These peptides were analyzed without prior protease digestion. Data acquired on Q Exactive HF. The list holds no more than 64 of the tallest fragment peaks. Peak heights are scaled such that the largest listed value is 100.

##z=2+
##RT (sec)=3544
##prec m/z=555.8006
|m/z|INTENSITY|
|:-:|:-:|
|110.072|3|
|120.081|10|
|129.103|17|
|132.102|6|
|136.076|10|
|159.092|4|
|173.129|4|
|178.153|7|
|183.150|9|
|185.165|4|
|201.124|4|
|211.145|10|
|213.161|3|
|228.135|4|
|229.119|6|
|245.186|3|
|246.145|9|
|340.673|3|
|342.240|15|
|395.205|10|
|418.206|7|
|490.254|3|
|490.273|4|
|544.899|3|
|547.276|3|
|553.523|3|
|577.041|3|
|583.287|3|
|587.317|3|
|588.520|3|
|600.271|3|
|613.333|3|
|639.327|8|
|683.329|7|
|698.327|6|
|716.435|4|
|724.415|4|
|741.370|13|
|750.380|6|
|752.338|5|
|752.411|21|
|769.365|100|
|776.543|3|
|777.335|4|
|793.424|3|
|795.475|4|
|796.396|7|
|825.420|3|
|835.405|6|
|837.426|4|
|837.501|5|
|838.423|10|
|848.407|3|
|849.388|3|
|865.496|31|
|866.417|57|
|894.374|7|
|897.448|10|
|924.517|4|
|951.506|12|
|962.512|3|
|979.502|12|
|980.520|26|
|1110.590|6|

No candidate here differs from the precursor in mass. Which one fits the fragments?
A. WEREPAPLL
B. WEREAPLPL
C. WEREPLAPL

Option: A; peptide: WEREPAPLL. Series b and y, matched ions: 10 for A, 7 for B and 6 for C.

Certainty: 0.99
Ion assignments: 769.365 -> b6 | 866.417 -> b7 | 342.240 -> y3 | 741.370 -> a6 | 979.502 -> b8 | 951.506 -> a8 | 838.423 -> a7 | 132.102 -> y1 | 1110.590 -> parent | 698.327 -> b5 | 752.338 -> b6-NH3 | 159.092 -> immonium W | 924.517 -> y8 | 795.475 -> y7 | 848.407 -> b7-H2O | 490.254 -> b8^2+ | 245.186 -> y2 | 849.388 -> b7-NH3